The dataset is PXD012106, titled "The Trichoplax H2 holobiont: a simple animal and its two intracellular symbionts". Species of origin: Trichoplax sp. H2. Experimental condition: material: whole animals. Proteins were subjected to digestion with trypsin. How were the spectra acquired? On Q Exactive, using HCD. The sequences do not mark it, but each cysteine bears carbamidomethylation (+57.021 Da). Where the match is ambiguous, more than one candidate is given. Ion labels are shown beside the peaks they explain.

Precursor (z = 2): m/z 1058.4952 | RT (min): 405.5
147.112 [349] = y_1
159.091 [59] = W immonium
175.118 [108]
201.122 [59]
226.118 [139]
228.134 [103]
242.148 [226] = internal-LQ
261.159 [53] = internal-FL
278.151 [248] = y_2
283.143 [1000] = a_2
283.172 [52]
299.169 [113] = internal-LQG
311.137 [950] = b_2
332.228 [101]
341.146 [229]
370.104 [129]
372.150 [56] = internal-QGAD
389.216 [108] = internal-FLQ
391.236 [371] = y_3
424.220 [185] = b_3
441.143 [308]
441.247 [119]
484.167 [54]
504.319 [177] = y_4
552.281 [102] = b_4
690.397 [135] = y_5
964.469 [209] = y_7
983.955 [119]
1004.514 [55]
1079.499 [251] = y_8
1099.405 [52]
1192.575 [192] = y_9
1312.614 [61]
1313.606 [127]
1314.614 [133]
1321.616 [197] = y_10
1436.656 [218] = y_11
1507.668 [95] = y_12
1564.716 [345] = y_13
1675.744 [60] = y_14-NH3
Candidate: YFLQGADELDCNWILMK
Estimated confidence: high
Elemental formula: C96H142N22O28S2
Precursor error: -2.2 ppm
Matched intensity: 75%
Cleavages seen: 14 of 16